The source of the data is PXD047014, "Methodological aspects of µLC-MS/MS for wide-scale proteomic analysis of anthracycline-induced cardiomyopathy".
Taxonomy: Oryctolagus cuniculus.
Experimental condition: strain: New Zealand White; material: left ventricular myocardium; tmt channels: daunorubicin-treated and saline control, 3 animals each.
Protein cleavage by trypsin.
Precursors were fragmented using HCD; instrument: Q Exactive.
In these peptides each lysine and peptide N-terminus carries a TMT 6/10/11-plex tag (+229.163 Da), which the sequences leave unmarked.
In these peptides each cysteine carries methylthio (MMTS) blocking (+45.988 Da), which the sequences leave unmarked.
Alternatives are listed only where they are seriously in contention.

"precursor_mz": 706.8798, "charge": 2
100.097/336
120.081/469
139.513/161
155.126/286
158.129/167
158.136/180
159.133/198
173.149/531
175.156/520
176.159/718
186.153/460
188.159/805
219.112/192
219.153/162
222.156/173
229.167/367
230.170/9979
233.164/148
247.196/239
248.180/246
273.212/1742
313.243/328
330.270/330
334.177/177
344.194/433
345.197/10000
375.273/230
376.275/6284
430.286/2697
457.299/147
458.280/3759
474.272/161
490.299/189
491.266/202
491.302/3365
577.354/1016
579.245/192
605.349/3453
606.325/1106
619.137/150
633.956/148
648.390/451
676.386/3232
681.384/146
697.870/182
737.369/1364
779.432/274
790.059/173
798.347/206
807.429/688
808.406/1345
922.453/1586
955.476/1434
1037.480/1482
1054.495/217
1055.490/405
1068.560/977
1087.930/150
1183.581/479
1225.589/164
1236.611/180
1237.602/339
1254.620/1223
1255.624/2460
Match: DIFAMDDK (confident)
Modifications: only the fixed ones
Molecular formula: C57[13C]8H103N11[15N]2O19S
Mass error: +1.9 ppm
Intensity explained: 78%
Protein: Succinate--CoA ligase [GDP-forming] subunit beta, mitochondrial (SUCLG2, A0A5F9D3E7)
Residues whose order the peaks leave open: none
Assignments: [(120.081, "imm F"), (219.112, "FA internal"), (230.170, "cleaved tag"), (345.197, "b1"), (376.275, "y1"), (430.286, "a2"), (458.280, "b2"), (474.272, "y2-17"), (491.302, "y2"), (577.354, "a3"), (605.349, "b3"), (606.325, "y3"), (648.390, "a4"), (676.386, "b4"), (697.870, "precursor-18^2"), (737.369, "y4"), (779.432, "a5"), (807.429, "b5"), (808.406, "y5"), (922.453, "b6"), (955.476, "y6"), (1037.480, "b7"), (1068.560, "y7")]